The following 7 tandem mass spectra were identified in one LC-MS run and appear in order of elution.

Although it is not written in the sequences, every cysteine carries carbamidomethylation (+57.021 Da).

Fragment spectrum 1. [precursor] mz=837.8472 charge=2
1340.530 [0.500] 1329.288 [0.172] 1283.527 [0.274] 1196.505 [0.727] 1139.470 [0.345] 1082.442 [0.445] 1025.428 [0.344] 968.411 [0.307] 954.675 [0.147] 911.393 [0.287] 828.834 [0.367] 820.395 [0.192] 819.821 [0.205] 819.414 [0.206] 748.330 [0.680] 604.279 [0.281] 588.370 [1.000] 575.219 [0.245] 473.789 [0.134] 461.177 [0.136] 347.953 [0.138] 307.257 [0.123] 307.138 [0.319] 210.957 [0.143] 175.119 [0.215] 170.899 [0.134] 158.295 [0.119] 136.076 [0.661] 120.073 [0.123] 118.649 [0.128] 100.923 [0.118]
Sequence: GGGYGSGGGGGYGSGGGGGSGR - fairly high
Modifications: none
Monoisotopic mass: 1673.6778 Da
Precursor mass error: +1.2 ppm
Intensity explained: 63%
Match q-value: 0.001
Residues the ladder does not order: G1-Y4, G13-S14, G15-G21
Identified fragments: {"y1": 175.119, "y8": 604.279, "y10": 748.330, "y11": 911.393, "y12": 968.411, "y13": 1025.428, "y14": 1082.442, "y15": 1139.470, "y16": 1196.505, "y17": 1283.527, "y18": 1340.530, "b6-H2O": 461.177, "b8-H2O": 575.219, "parent-H2O++": 828.834, "imm(Y)": 136.076}

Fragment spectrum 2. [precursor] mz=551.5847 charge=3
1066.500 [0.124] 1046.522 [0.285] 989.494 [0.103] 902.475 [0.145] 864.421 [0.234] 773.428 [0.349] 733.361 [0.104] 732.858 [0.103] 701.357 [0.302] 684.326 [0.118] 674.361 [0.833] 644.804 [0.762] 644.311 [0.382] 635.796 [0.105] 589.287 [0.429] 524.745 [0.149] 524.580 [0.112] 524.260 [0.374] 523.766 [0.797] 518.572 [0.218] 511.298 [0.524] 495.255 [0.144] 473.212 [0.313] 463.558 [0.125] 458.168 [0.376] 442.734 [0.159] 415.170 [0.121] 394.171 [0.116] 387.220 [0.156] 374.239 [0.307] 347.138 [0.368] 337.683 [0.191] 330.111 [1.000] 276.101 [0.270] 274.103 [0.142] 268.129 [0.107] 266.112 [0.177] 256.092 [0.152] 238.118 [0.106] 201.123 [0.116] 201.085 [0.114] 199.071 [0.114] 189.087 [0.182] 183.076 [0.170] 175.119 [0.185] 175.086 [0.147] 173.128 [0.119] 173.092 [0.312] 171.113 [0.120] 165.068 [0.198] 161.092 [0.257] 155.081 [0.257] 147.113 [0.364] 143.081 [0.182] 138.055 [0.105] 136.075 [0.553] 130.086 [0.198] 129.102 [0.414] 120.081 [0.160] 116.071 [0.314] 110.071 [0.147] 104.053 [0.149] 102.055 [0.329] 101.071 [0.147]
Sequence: EAM(ox)QMGSEVYHNLK - high
Modifications: oxidation on M3
Monoisotopic mass: 1651.7334 Da
Precursor mass error: -0.7 ppm
Intensity explained: 67%
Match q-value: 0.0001
Residues the ladder does not order: E1-A2, M3-Q4, N12-L13
Identified fragments: {"y1": 147.113, "y3": 374.239, "y4": 511.298, "y5": 674.361, "y5++": 337.683, "y6": 773.428, "y6++": 387.220, "y7": 902.475, "y8": 989.494, "y8++": 495.255, "y9": 1046.522, "y9++": 523.766, "y10++": 589.287, "b2": 201.085, "y1-H2O": 129.102, "y1-NH3": 130.086, "y7-H2O++": 442.734, "y11-H2O++": 644.311, "y11-NH3++": 644.804, "b2-H2O": 183.076, "b3-H2O": 330.111, "b4-H2O": 458.168, "a1": 102.055, "a2": 173.092, "int. GSE-H2O": 256.092, "int. GSE": 274.103, "int. M(ox)Q": 276.101, "int. AM(ox)Q": 347.138, "int. YHN": 415.170, "imm(Q)": 101.071, "imm(M)": 104.053, "imm(H)": 110.071, "imm(Y)": 136.075}

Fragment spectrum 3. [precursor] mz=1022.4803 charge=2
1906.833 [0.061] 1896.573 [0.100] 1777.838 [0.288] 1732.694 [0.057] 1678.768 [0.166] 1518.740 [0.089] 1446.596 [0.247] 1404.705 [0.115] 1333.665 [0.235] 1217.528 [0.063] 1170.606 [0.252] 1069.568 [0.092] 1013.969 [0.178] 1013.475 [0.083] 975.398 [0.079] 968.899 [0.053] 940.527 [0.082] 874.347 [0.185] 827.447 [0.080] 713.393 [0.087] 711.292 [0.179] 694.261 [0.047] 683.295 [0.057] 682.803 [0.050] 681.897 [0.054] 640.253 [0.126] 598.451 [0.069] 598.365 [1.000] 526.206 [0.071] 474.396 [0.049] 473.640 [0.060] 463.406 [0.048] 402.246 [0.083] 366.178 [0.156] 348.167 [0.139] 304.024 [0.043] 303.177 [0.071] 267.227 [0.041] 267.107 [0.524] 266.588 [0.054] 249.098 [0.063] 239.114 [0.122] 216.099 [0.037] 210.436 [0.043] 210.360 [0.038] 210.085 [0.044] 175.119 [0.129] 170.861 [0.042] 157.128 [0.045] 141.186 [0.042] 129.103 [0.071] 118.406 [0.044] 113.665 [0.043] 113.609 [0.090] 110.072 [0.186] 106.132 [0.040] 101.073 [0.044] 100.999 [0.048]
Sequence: HEVCNAYTELNDPVVQR - high
Modifications: only the fixed ones
Monoisotopic mass: 2042.9480 Da
Precursor mass error: -0.9 ppm
Intensity explained: 79%
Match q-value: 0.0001
Residues the ladder does not order: H1-E2, P13-V14
Identified fragments: {"y1": 175.119, "y2": 303.177, "y3": 402.246, "y5": 598.365, "y6": 713.393, "y7": 827.447, "y8": 940.527, "y9": 1069.568, "y10": 1170.606, "y11": 1333.665, "y12": 1404.705, "y13": 1518.740, "y14": 1678.768, "y15": 1777.838, "b2": 267.107, "b3": 366.178, "b4": 526.206, "b5": 640.253, "b6": 711.292, "b7": 874.347, "b8": 975.398, "b10": 1217.528, "b12": 1446.596, "b2-H2O": 249.098, "b3-H2O": 348.167, "b6-NH3": 694.261, "a2": 239.114, "a6": 683.295, "parent-H2O++": 1013.475, "parent-NH3++": 1013.969, "imm(H)": 110.072}

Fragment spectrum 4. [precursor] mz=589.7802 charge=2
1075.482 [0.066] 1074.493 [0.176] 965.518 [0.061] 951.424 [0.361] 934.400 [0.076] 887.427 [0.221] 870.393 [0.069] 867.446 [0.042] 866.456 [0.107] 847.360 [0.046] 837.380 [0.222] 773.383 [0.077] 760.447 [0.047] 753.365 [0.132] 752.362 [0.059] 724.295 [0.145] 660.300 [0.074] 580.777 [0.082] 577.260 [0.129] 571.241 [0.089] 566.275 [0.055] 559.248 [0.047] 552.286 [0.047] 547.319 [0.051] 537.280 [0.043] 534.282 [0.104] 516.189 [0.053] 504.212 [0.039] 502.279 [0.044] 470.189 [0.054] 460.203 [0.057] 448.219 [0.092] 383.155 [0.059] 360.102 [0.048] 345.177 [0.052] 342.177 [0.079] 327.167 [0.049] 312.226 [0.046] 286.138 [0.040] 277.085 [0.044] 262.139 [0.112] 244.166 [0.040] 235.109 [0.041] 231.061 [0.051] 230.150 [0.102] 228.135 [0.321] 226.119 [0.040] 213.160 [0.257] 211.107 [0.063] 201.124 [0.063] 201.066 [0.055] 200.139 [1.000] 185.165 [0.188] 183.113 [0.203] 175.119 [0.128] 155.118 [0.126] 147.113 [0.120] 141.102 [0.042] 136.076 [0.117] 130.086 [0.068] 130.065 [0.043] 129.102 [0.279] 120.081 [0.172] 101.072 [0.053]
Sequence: NLNLM(ox)EWDK - high
Modifications: oxidation on M5
Monoisotopic mass: 1177.5438 Da
Precursor mass error: +1.8 ppm
Intensity explained: 52%
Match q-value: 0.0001
Residues the ladder does not order: N1-L2
Identified fragments: {"y1": 147.113, "y2": 262.139, "y3": 448.219, "y4": 577.260, "y5": 724.295, "y6": 837.380, "y7": 951.424, "b2": 228.135, "b3": 342.177, "y1-H2O": 129.102, "y1-NH3": 130.086, "y4-H2O": 559.248, "y5-CH4SO": 660.300, "y6-CH4SO": 773.383, "y7-CH4SO": 887.427, "y7-NH3": 934.400, "b2-NH3": 211.107, "a2": 200.139, "parent-H2O++": 580.777, "int. M(ox)E": 277.085, "int. NLM(ox)E": 504.212}

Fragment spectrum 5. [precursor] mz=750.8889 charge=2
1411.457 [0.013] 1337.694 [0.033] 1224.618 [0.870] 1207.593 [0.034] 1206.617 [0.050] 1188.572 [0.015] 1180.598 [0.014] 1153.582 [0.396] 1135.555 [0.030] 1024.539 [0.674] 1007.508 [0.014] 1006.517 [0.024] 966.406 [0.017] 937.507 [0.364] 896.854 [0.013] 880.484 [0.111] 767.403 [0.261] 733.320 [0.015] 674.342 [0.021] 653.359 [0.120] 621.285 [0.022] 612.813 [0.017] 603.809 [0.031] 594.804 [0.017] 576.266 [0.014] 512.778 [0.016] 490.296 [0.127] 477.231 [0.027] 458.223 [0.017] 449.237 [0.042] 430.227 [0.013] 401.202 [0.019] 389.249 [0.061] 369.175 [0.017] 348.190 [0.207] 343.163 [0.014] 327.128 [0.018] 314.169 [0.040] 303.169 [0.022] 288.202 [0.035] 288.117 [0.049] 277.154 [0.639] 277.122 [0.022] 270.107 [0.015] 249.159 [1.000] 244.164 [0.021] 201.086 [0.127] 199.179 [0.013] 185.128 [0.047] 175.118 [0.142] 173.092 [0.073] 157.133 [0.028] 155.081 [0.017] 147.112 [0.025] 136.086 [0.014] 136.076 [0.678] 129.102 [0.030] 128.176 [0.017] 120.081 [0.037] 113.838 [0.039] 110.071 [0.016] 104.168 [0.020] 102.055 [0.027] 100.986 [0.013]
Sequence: YLAESGLNYTTIR - high
Modifications: none
Monoisotopic mass: 1499.7620 Da
Precursor mass error: +0.8 ppm
Intensity explained: 92%
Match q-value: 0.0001
Residues the ladder does not order: none
Identified fragments: {"y1": 175.118, "y2": 288.202, "y3": 389.249, "y4": 490.296, "y5": 653.359, "y6": 767.403, "y7": 880.484, "y8": 937.507, "y9": 1024.539, "y9++": 512.778, "y10": 1153.582, "y11": 1224.618, "y11++": 612.813, "y12": 1337.694, "b2": 277.154, "b3": 348.190, "b4": 477.231, "b6": 621.285, "y9-NH3": 1007.508, "y11-H2O": 1206.617, "y11-NH3": 1207.593, "y11-H2O++": 603.809, "a2": 249.159, "a4": 449.237, "int. LA-CO": 157.133, "int. AE-CO": 173.092, "int. LA": 185.128, "int. AE": 201.086, "int. AES-H2O": 270.107, "int. AES": 288.117, "int. LAE": 314.169, "int. LAES": 401.202, "imm(E)": 102.055, "imm(Y)": 136.076}

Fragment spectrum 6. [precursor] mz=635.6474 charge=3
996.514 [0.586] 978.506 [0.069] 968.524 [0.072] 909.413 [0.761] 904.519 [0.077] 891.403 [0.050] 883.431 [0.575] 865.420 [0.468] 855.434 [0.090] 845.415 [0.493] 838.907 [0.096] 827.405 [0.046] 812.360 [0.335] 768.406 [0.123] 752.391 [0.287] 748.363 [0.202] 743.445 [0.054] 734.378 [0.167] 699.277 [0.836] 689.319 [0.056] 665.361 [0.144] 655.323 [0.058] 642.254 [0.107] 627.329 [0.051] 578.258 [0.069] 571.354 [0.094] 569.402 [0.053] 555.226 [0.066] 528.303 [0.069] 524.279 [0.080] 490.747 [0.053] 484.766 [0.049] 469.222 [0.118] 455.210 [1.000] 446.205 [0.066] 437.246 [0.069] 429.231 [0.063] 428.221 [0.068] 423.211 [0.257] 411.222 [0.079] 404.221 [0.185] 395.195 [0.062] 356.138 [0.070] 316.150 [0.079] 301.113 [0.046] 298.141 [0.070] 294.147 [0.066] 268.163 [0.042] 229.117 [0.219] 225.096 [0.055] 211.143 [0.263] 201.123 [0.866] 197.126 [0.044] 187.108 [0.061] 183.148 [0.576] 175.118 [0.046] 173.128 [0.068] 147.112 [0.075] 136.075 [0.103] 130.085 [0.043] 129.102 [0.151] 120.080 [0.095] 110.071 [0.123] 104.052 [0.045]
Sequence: DLSLVHSMIPLGSCTM(ox)K - high
Modifications: oxidation on M16
Monoisotopic mass: 1903.9206 Da
Precursor mass error: -0.1 ppm
Intensity explained: 87%
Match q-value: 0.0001
Residues the ladder does not order: D1-L2
Identified fragments: {"y1": 147.112, "y2": 294.147, "y3": 395.195, "y4": 555.226, "y5": 642.254, "y6": 699.277, "y7": 812.360, "y8": 909.413, "y8++": 455.210, "y12++": 689.319, "y15++": 838.907, "b2": 229.117, "b3": 316.150, "b4": 429.231, "b5": 528.303, "b6": 665.361, "b7": 752.391, "b8": 883.431, "b9": 996.514, "y1-H2O": 129.102, "y1-NH3": 130.085, "y5-CH4SO": 578.258, "y7-CH4SO": 748.363, "y8-CH4SO": 845.415, "y8-H2O": 891.403, "y8-CH4SO++": 423.211, "y8-H2O++": 446.205, "b3-H2O": 298.141, "b4-H2O": 411.222, "b7-H2O": 734.378, "b8-H2O": 865.420, "b9-H2O": 978.506, "a2": 201.123, "a8": 855.434, "a9": 968.524, "int. IP-CO": 183.148, "int. IP": 211.143, "int. HS": 225.096, "int. PLG": 268.163, "int. HSM": 356.138, "int. SLVH": 437.246, "int. HSMI": 469.222, "imm(M)": 104.052, "imm(H)": 110.071}

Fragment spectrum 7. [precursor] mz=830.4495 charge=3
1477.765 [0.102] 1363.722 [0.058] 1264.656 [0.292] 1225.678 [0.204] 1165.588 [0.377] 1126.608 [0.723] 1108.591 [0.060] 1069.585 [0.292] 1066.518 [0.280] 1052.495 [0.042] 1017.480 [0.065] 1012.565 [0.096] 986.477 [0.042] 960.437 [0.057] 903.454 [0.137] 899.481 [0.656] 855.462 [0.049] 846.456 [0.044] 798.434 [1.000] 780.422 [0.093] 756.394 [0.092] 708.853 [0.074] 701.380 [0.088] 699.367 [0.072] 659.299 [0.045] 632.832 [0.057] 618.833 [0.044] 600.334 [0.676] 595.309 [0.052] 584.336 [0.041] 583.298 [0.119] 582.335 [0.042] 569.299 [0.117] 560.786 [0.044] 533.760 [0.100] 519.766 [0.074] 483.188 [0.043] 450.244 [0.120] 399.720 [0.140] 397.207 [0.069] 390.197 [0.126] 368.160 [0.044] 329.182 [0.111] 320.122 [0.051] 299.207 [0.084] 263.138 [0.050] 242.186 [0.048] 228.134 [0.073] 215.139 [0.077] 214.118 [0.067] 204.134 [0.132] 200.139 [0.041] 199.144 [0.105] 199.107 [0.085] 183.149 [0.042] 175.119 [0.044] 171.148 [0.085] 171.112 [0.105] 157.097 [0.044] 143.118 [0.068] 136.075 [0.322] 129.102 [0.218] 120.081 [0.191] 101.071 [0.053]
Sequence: LKDVQDGFYVVVGGITPTPLGEGK - high
Modifications: none
Monoisotopic mass: 2488.3213 Da
Precursor mass error: +2.1 ppm
Intensity explained: 90%
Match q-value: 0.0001
Residues the ladder does not order: L1-K2, D3-Q5, P19-L20, G21-E22, G23-K24
Identified fragments: {"y2": 204.134, "y4": 390.197, "y6": 600.334, "y7": 701.380, "y8": 798.434, "y8++": 399.720, "y9": 899.481, "y9++": 450.244, "y10": 1012.565, "y11": 1069.585, "y12": 1126.608, "y13": 1225.678, "b2": 242.186, "b5": 584.336, "b6": 699.367, "b7": 756.394, "b8": 903.454, "b9": 1066.518, "b9++": 533.760, "b10": 1165.588, "b10++": 583.298, "b11": 1264.656, "b11++": 632.832, "b12": 1363.722, "b14": 1477.765, "b16++": 846.456, "y1-H2O": 129.102, "y8-H2O": 780.422, "y12-H2O": 1108.591, "int. GI-CO": 143.118, "int. VG": 157.097, "int. GI": 171.112, "int. VV-CO": 171.148, "int. TP": 199.107, "int. VV": 199.144, "int. VQ-CO": 200.139, "int. VGG": 214.118, "int. IT": 215.139, "int. VQ": 228.134, "int. YV": 263.138, "int. DGF": 320.122, "int. GGIT": 329.182, "int. GFY": 368.160, "int. TPTP": 397.207, "int. DGFY": 483.188, "int. PTPLGE": 595.309, "imm(Q)": 101.071, "imm(F)": 120.081, "imm(Y)": 136.075}

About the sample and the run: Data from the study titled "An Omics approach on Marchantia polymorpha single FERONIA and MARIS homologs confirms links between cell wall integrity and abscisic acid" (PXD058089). The sample comes from Marchantia polymorpha. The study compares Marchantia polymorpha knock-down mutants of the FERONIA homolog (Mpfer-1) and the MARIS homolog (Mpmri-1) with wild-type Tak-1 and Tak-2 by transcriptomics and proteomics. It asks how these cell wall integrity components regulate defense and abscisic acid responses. Protease: trypsin. The instrument was Q Exactive Plus, and the fragmentation method was HCD.